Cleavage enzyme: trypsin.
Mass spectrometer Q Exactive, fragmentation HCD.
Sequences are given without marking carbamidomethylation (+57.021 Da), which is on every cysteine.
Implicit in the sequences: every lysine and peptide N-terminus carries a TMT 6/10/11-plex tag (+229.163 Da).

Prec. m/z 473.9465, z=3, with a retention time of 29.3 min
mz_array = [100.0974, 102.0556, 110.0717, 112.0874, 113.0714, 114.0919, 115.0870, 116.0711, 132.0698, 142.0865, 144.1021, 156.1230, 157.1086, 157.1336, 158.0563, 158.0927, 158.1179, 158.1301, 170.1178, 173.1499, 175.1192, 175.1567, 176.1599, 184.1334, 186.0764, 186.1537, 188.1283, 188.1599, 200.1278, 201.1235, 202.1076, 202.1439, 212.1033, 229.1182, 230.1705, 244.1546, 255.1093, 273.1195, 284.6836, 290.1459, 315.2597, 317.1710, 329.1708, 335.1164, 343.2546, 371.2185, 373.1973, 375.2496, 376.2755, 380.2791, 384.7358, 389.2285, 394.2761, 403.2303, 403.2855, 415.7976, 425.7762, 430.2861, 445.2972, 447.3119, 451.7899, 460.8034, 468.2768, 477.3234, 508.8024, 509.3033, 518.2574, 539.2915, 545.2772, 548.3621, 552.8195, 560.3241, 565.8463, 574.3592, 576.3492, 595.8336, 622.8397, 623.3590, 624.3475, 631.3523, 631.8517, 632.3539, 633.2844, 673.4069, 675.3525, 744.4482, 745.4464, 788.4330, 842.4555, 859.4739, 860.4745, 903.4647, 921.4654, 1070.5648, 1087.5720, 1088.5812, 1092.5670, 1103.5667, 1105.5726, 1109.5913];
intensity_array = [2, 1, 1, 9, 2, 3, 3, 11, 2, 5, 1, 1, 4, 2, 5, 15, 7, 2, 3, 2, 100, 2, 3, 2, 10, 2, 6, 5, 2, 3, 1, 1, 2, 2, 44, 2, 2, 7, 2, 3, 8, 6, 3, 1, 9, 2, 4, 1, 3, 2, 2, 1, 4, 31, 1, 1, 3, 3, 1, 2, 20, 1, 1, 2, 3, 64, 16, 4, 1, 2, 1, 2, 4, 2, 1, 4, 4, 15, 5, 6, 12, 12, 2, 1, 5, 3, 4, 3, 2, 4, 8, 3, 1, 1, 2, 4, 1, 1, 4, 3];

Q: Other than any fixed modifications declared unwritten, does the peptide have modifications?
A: None to report.

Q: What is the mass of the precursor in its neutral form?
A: Neutral mass = 3 × (m/z − 1.00728) = 1418.818 Da.

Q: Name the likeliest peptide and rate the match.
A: LSKDDIDR
ID confidence: 99%
Other contenders: none

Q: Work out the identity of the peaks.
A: 112.0874 imm(R-NH3) | 157.1086 y1-H2O | 158.0927 y1-NH3 | 175.1192 y1 | 201.1235 int. DI-CO | 229.1182 int. DI | 230.1705 whole tag | 273.1195 y2-NH3 | 290.1459 y2 | 315.2597 a1 | 343.2546 b1 | 394.2761 b3²⁺ | 403.2303 y3 | 430.2861 b2 | 445.2972 int. SK | 451.7899 b4²⁺ | 509.3033 b5²⁺ | 518.2574 y4 | 539.2915 y7²⁺ | 560.3241 int. SKD | 565.8463 b6²⁺ | 623.3590 b7²⁺ | 633.2844 y5 | 675.3525 int. SKDD

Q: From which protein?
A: Heat shock-related 70 kDa protein 2 (Hspa2, P17156), residues 513 to 520; the same sequence is also encoded elsewhere (other genes: 1).

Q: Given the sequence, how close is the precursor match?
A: Error +2.9 ppm vs. calculated m/z 473.9451.

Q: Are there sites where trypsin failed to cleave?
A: 1, namely after K3.

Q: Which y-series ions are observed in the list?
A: y1, y2, y3, y4, y5 and y7.